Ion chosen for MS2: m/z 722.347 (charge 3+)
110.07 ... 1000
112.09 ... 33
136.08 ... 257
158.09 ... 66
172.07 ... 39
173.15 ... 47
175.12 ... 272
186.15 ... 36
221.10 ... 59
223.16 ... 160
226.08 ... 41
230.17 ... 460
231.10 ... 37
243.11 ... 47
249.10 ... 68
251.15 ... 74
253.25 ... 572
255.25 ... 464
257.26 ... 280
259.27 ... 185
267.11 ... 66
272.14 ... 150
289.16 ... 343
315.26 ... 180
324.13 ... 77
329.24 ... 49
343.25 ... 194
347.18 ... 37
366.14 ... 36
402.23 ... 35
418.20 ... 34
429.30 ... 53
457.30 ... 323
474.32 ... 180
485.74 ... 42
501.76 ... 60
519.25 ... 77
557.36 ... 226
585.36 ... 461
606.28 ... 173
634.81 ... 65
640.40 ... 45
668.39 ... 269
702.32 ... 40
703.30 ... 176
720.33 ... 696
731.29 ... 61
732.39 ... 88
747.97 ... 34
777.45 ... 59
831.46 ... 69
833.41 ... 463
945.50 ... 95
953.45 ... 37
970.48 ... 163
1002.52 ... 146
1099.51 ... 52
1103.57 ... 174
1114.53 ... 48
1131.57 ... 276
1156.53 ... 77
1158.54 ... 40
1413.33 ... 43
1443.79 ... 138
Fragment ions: 175.12 (y1 +R), 289.16 (y2 +N), 418.20 (y3 +E), 519.25 (y4 +T), 606.28 (y5 +S), 720.33 (y6 +N), 833.41 (y7 +I), 970.48 (y8 +H), 485.74 (y8^2), 1099.51 (y9 +E), 1156.53 (y10 +G), 343.25 (b1 +(tmt)-I), 457.30 (b2 +N), 585.36 (b3 +Q), 732.39 (b4 +M(ox)), 158.09 (y1-17), 272.14 (y2-17), 702.32 (y6-18), 703.30 (y6-17), 953.45 (y8-17), 668.39 (b4-64), 831.46 (b5-64), 945.50 (b6-64), 1002.52 (b7-64), 1131.57 (b8-64), 315.26 (a1), 429.30 (a2), 557.36 (a3), 172.07 (internal NG), 223.16 (internal HI-28), 231.10 (internal TE), 243.11 (internal NQ), 249.10 (internal EH-18), 251.15 (internal HI), 267.11 (internal EH), 324.13 (internal GEH), 110.07 (imm(H)), 112.09 (imm(R-17)), 136.08 (imm(Y)), 230.17 (cleaved tag)
Shortlist:
  (tmt)-INQM(ox)YNGEHINSTENR (confidence 99%)
Calculated monoisotopic mass: 2164.0170 Da; Share of listed intensity explained: 73%; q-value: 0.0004; Measured neutral mass: 2164.019 Da; Stretches of unproven order: Y5-N6

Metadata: Sample species: Lathyrus oleraceus subsp. oleraceus. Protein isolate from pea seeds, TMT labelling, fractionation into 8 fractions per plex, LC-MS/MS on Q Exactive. Conditions of this sample: material: seed protein isolate. The sample was digested using trypsin. Analysis was carried out on Q Exactive.